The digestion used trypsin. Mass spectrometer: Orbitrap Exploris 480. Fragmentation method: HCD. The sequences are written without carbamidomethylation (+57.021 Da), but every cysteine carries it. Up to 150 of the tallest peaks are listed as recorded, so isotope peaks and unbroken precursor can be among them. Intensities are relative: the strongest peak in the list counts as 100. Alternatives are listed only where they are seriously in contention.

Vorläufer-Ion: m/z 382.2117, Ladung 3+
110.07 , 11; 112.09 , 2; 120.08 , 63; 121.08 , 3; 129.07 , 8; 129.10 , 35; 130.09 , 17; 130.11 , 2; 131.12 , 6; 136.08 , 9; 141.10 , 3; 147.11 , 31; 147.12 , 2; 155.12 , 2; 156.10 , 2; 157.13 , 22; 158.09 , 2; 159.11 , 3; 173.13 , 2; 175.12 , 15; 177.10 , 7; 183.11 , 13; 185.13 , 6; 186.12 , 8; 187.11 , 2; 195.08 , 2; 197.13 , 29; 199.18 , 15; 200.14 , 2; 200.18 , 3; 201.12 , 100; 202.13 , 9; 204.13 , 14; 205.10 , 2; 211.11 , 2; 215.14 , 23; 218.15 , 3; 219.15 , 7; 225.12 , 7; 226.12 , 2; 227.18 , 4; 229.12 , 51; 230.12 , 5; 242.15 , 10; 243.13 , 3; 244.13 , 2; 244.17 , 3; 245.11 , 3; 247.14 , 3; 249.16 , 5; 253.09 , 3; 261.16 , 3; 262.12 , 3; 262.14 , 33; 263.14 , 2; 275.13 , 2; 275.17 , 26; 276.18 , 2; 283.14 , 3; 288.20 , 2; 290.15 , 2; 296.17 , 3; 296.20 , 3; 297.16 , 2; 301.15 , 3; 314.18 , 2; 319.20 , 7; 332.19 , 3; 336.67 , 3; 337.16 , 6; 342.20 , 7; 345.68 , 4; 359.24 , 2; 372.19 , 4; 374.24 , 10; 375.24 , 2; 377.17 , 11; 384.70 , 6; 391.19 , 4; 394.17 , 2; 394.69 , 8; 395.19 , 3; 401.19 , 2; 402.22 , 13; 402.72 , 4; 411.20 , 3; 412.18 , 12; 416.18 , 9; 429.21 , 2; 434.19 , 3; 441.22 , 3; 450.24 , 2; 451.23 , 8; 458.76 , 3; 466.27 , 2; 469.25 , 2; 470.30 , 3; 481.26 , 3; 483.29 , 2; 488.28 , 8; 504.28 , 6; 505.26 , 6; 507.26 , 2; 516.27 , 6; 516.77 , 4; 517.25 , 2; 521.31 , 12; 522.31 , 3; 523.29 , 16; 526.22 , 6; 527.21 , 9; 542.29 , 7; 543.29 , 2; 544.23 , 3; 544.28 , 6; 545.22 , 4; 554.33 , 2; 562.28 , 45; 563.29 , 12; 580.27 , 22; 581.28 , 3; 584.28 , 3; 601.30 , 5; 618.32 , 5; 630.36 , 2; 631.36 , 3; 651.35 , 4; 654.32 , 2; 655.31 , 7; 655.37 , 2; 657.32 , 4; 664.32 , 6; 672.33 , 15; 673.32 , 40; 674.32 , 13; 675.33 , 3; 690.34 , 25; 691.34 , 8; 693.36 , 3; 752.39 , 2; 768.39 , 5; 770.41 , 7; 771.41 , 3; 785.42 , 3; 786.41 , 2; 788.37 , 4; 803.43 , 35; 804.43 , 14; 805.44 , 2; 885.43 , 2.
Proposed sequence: IDLLQGKDDK (confidence 0.99)
Modified residues: none; Chemical formula: C49H85N13O18; Theoretical neutral mass: 1143.6136 Da; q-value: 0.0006; Neutral mass: 1143.613 Da; Order not shown by the fragments: none
Explained peaks: y1-18 at 129.10, y1-17 at 130.09, y1-18 iso1 at 130.11, y1 at 147.11, int GK at 186.12, int LL-28 at 199.18, int LL-28 iso1 at 200.18, a2 at 201.12, a2 iso1 at 202.13, b2-18 at 211.11, int LL at 227.18, b2 at 229.12, b2 iso1 at 230.12, int LQ at 242.15, y2-18 at 244.13, y2-17 at 245.11, y2 at 262.14, y2 iso1 at 263.14, int GKD at 301.15, int QGK at 314.18, y6-18^2 at 336.67, y6-17^2 at 337.16, b3 at 342.20, y6^2 at 345.68, y3 at 377.17, y7^2 at 402.22, y7^2 iso1 at 402.72, int GKDD at 416.18, int QGKD at 429.21, y8-17^2 at 450.24, y8^2 at 458.76, y4 at 505.26, y9^2 at 516.27, y9^2 iso1 at 516.77, y5-18 at 544.28, y5 at 562.28, y5 iso1 at 563.29, y6-18 at 672.33, y6-17 at 673.32, y6-17 iso1 at 674.32, y6-17 iso2 at 675.33, y6 at 690.34, y6 iso1 at 691.34, y7-18 at 785.42, y7 at 803.43, y7 iso1 at 804.43, y7 iso2 at 805.44
Probable co-eluting peptide: EIIGFDHGQK [z=3] - b2 at 243.13, y2 at 275.17, y3 at 332.19, y4 at 469.25, y5 at 584.28, y7 at 788.37